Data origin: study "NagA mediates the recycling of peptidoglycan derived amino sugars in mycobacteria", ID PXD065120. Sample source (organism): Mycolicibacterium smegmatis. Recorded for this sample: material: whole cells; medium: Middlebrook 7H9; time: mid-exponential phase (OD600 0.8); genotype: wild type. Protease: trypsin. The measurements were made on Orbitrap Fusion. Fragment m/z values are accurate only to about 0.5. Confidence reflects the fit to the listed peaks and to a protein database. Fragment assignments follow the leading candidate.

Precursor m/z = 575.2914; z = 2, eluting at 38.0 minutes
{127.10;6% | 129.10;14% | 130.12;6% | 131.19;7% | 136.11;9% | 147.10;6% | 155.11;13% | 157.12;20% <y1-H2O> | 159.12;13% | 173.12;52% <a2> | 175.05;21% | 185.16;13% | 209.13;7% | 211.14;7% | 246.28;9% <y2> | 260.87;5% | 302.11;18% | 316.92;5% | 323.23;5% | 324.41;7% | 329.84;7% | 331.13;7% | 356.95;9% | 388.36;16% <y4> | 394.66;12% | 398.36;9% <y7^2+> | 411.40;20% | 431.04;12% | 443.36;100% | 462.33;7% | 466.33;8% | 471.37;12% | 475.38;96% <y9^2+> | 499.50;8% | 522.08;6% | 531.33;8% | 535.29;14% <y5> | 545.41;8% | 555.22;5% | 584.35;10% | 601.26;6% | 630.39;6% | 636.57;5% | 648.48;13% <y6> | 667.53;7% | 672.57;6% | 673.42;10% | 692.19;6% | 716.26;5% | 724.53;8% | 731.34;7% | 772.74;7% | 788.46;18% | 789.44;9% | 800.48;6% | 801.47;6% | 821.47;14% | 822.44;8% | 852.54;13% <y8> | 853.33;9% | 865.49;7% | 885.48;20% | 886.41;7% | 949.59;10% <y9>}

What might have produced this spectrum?
SIPGM[+15.9949]LM[+15.9949]AAAR, probability 0.99